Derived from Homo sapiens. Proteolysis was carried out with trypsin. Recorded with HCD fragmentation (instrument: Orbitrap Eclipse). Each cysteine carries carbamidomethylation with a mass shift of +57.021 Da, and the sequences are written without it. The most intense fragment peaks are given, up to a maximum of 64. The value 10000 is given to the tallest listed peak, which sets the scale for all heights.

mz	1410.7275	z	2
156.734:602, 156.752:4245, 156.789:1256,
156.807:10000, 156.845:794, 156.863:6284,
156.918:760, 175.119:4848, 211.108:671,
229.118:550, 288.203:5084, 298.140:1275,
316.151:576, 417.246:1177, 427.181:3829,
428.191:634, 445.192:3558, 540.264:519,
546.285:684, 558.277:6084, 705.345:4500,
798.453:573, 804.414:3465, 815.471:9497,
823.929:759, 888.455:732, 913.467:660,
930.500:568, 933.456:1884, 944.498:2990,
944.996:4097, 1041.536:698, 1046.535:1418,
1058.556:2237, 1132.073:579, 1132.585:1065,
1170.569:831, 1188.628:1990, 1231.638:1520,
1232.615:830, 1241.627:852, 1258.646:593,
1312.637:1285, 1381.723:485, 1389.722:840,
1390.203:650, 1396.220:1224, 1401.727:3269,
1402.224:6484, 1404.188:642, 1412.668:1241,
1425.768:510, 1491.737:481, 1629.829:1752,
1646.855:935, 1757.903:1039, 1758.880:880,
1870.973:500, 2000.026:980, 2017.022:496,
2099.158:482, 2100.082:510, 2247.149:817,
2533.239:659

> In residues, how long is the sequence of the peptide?
24 residues in total.

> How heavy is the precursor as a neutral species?
The neutral mass is 2819.440 Da, from (m/z − 1.00728) × 2.

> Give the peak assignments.
175.119	y1 +R
288.203	y2 +I
417.246	y3 +E
546.285	y4 +E
815.471	y6 +IR
930.500	y7 +D
1058.556	y8 +Q
1258.646	y10 +AE
1646.855	y14
823.929	y14 2+
944.498	y16 2+ +LQ
2017.022	y17 +E
1188.628	y20 2+ +IFV
229.118	b2 +(ac)-SV
316.151	b3 +S
445.192	b4 +E
558.277	b5 +I
705.345	b6 +F
804.414	b7 +V
933.456	b8 +E
1046.535	b9 +L
2533.239	b22
798.453	y6-NH3
913.467	y7-NH3
1041.536	y8-NH3
1170.569	y9-NH3
1241.627	y10-NH3
1312.637	y11-NH3
1629.829	y14-NH3
1870.973	y16-NH3
2000.026	y17-NH3
211.108	b2-H2O
298.140	b3-H2O
427.181	b4-H2O
540.264	b5-H2O
1401.727	precursor-H2O 2+
1402.224	precursor-NH3 2+
944.996	y16 2+ M+1

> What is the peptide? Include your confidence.
(ac)-SVSEIFVELQGFLAAEQDIREEIR
Confidence in the match: 0.99
Other contenders: n/a

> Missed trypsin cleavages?
n = 1; after R20.